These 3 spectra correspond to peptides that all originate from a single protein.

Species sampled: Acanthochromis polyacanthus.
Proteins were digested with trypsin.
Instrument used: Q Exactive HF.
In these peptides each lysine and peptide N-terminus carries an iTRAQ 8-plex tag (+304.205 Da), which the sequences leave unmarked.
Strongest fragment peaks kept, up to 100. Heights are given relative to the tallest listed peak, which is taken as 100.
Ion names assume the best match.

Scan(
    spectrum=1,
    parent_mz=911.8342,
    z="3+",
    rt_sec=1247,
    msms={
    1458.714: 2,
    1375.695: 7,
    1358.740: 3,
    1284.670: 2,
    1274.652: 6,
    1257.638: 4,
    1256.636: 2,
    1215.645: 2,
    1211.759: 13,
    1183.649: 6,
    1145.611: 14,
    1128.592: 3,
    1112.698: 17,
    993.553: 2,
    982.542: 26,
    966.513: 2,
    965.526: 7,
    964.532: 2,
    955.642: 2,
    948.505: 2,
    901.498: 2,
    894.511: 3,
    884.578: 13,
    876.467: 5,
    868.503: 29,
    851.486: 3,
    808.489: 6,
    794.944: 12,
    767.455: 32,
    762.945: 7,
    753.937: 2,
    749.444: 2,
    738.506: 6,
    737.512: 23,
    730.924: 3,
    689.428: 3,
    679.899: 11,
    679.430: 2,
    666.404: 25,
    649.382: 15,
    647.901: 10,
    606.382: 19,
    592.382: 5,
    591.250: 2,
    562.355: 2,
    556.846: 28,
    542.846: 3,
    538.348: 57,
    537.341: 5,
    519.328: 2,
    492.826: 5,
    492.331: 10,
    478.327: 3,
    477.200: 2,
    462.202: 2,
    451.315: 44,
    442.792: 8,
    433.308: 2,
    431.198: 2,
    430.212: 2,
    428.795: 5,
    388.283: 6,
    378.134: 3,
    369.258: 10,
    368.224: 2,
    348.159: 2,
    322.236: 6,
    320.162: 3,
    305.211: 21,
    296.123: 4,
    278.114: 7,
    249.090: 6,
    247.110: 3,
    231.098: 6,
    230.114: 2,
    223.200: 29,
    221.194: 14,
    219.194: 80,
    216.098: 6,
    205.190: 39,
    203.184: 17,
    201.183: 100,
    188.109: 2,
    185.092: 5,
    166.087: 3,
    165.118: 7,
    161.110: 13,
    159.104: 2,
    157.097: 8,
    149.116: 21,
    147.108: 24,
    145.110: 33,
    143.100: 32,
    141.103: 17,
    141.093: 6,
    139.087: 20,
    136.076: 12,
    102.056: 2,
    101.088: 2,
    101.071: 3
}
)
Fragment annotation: 451.32 y1; 538.35 y2; 666.40 y3; 767.46 y4; 868.50 y5; 982.54 y6; 1145.61 y7; 1274.65 y8; 1375.70 y9; 737.51 b1; 369.26 b1²⁺; 884.58 b2; 442.79 b2²⁺; 492.33 b3²⁺; 1112.70 b4; 556.85 b4²⁺; 1211.76 b5; 606.38 b5²⁺; 679.90 b6²⁺; 794.94 b8²⁺; 876.47 b9²⁺; 433.31 y1-H2O; 649.38 y3-NH3; 749.44 y4-H2O; 964.53 y6-H2O; 965.53 y6-NH3; 1128.59 y7-NH3; 1256.64 y8-H2O; 955.64 a3; 216.10 int. NT; 230.11 int. TQ; 231.10 int. TE; 247.11 int. VM[Oxidation]; 249.09 int. M[Oxidation]T; 278.11 int. YN; 348.16 int. VM[Oxidation]T; 378.13 int. M[Oxidation]TE; 477.20 int. EVM[Oxidation]T; 101.07 imm Q; 102.06 imm E; 136.08 imm Y; 305.21 intact tag
Possible peptides: {"KFVEVM[Oxidation]TEYNTTQSK": "99%"}

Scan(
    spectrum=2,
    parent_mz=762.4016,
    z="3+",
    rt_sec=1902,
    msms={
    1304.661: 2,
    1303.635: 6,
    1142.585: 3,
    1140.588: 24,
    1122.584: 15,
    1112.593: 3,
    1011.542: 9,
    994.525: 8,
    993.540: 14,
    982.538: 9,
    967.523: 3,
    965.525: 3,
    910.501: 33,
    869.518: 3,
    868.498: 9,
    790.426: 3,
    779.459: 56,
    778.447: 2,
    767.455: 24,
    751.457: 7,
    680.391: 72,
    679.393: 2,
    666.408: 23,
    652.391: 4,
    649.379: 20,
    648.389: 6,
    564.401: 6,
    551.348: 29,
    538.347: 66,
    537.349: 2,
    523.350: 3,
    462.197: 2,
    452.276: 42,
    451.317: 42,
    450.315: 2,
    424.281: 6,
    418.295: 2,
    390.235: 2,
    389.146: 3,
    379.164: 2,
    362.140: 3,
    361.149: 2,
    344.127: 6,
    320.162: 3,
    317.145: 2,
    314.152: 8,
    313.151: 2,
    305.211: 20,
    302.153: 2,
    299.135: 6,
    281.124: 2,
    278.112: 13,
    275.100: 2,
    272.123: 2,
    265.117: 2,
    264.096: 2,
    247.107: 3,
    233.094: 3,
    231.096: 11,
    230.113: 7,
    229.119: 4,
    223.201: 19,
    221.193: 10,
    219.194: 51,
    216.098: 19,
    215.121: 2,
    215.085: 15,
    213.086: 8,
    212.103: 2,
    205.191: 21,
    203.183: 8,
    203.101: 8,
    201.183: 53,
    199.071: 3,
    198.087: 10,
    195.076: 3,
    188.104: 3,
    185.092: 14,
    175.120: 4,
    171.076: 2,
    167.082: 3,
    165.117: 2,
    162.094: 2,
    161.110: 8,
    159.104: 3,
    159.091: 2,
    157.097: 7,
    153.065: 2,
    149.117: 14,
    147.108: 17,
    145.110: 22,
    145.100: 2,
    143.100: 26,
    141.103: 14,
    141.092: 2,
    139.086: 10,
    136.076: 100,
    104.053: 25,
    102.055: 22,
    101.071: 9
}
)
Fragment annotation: 451.32 y1; 538.35 y2; 666.41 y3; 767.46 y4; 868.50 y5; 982.54 y6; 452.28 b1; 551.35 b2; 680.39 b3; 779.46 b4; 910.50 b5; 1011.54 b6; 1140.59 b7; 1303.64 b8; 648.39 y3-H2O; 649.38 y3-NH3; 965.53 y6-NH3; 993.54 b6-H2O; 1122.58 b7-H2O; 424.28 a1; 523.35 a2; 652.39 a3; 1112.59 a7; 185.09 int. TT-H2O; 188.10 int. NT-CO; 198.09 int. NT-H2O; 203.10 int. TT; 212.10 int. TQ-H2O; 213.09 int. TE-H2O; 215.09 int. MT-H2O; 216.10 int. NT; 229.12 int. VE; 230.11 int. TQ; 231.10 int. TE; 233.09 int. MT; 278.11 int. YN; 299.14 int. NTT-H2O; 317.15 int. NTT; 344.13 int. MTE-H2O; 362.14 int. MTE; 101.07 imm Q; 102.06 imm E; 104.05 imm M; 136.08 imm Y; 305.21 intact tag
Possible peptides: {"FVEVMTEYNTTQSK": "99%"}

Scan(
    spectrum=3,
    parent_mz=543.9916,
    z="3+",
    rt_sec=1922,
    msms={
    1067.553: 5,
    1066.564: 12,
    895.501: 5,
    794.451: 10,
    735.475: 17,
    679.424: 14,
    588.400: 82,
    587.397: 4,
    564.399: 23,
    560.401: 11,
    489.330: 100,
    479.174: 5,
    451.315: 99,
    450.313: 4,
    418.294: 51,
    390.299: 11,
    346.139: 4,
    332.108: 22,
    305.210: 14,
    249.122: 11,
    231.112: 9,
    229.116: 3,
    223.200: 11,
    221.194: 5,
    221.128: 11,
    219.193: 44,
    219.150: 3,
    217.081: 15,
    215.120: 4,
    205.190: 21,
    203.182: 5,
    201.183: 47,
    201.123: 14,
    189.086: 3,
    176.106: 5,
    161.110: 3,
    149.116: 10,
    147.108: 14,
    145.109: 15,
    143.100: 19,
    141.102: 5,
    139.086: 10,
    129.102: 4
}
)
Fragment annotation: 451.32 y1; 564.40 y2; 679.42 y3; 794.45 y4; 895.50 y5; 418.29 b1; 489.33 b2; 588.40 b3; 1066.56 b7; 390.30 a1; 560.40 a3; 189.09 int. TD-CO; 201.12 int. DI-CO; 217.08 int. TD; 221.13 int. FT-CO; 229.12 int. DI; 231.11 int. FT-H2O; 249.12 int. FT; 332.11 int. TDD; 479.17 int. FTDD; 305.21 intact tag
Possible peptides: {"LAVFTDDIK": "99%"}

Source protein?
Syntaxin-1B (A0A3Q1HTA1).

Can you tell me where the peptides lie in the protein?
KFVEVMTEYNTTQSK (128-142), FVEVMTEYNTTQSK (129-142), LAVFTDDIK (176-184).

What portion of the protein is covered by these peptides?
They account for 24 of the protein's 291 residues (8%).